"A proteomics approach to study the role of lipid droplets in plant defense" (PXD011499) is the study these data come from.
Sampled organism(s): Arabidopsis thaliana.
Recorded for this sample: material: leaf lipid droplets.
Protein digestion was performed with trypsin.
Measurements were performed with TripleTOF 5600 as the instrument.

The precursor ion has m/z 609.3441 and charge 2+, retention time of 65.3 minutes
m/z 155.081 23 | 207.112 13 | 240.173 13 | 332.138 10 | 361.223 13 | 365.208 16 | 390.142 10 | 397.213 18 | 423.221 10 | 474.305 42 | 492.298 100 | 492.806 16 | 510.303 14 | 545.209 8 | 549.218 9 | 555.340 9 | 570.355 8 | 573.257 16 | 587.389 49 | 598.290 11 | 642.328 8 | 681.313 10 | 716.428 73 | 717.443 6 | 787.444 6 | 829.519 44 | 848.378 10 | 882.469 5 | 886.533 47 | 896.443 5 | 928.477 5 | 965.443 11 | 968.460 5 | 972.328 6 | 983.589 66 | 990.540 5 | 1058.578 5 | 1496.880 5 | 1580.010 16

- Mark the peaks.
  361.22 y3 +SVR; 474.31 y4 +L; 587.39 y5 +I; 716.43 y6 +E; 829.52 y7 +I; 886.53 y8 +G; 983.59 y9 +P; 492.30 y9(2+); 570.36 y5-NH3; 207.11 a2; 155.08 internal PG

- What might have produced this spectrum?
  YAPGIEILSVR
Estimated probability: 99%
Alternative assignments: none